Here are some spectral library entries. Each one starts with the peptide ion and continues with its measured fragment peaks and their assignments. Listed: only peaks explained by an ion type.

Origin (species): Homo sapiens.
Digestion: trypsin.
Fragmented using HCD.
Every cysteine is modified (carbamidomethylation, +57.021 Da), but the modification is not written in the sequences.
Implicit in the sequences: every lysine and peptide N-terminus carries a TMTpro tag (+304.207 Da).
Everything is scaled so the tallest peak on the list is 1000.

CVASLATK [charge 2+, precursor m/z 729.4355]
451.321/1000 [y1+]|722.383/887 [b4+]|465.246/862 [b1+]|623.405/778 [y3+]
906.503/742 [b6+]|564.314/739 [b2+]|835.466/668 [b5+]|635.352/653 [b3+]
552.368/594 [y2+]|823.522/573 [y5+]|894.559/473 [y6+]|305.216/468 [whole tag]
736.488/403 [y4+]|817.457/342 [b5-H2O+]|1007.554/301 [b7+]|536.320/248 [a2+]
993.629/234 [y7+]|437.251/226 [a1+]|807.471/190 [a5+]|704.373/189 [b4-H2O+]
607.359/167 [a3+]
How sure: 99%

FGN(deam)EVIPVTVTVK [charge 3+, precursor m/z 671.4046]
451.321/1000 [y1+]|852.444/863 [b5+]|753.374/740 [b4+]|965.527/583 [b6+]
651.437/508 [y3+]|280.165/482 [PVT-H2O internal]|169.133/458 [PV-CO internal]|550.390/334 [y2+]
197.128/312 [PV internal]|298.176/300 [PVT internal]|624.332/292 [b3+]|120.081/258 [imm. F]
173.128/204 [VT-CO internal]|851.554/172 [y5+]|201.123/146 [VT internal]|750.506/132 [y4+]
824.448/129 [a5+]|305.215/114 [whole tag]|452.284/84 [b1+]|937.537/76 [a6+]
1047.675/75 [y7+]|509.306/69 [b2+]|725.380/65 [a4+]|211.144/52 [IP internal]
How sure: 99%

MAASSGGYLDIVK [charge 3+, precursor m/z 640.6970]
136.075/1000 [imm. Y]|451.321/608 [y1+]|550.389/587 [y2+]|866.436/584 [b7+]
578.330/227 [b3+]|778.499/178 [y4+]|1029.499/157 [b8+]|507.293/140 [b2+]
665.361/139 [b4+]|436.256/110 [b1+]|663.473/110 [y3+]|809.414/105 [b6+]
1258.612/100 [b10+ M+1]|201.123/81 [LD-CO internal]|752.393/77 [b5+]|1002.507/73 [a8+ M+1]
1257.610/69 [b10+]|1001.504/65 [a8+]|305.216/59 [whole tag]|229.118/52 [LD internal]
392.181/45 [YLD internal]|647.353/44 [b4-H2O+]|734.382/40 [b5-H2O+]|848.426/28 [b7-H2O+]
891.583/26 [y5+]
How sure: 99%

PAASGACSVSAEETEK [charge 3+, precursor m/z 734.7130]
451.321/1000 [y1+]|759.432/989 [b6+]|681.410/698 [y3+]|688.395/670 [b5+]
544.342/557 [b3+]|580.362/521 [y2+]|988.483/450 [b8-H2O+]|919.463/335 [b7+]
631.371/326 [b4+]|810.454/316 [y4+]|1006.495/308 [b8+]|473.304/269 [b2+]
939.494/258 [y5+]|1097.567/244 [y7+]|159.076/231 [AS internal]|305.216/192 [whole tag]
921.480/174 [y5-H2O+]|1105.568/152 [b9+]|1010.534/144 [y6+]|562.353/139 [y2-H2O+]
1079.558/133 [y7-H2O+]|231.097/132 [ET internal]|731.438/127 [a6+]|792.447/122 [y4-H2O+]
How sure: 99%

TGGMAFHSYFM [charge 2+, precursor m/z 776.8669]
110.071/1000 [imm. H]|869.451/566 [b6+]|722.383/509 [b5+]|120.081/284 [imm. F]
538.269/230 [b8-H2O++]|651.346/217 [b4+]|841.456/151 [a6+]|547.274/127 [b8++]
503.759/126 [b7++]|225.098/80 [HS internal]|520.305/63 [b3+]|305.215/57 [whole tag]
136.075/56 [imm. Y]|694.387/54 [a5+]|207.087/50 [HS-H2O internal]|297.127/44 [y2+]
623.351/38 [a4+]|285.134/37 [FH internal]|406.263/31 [b1+]
How sure: 99%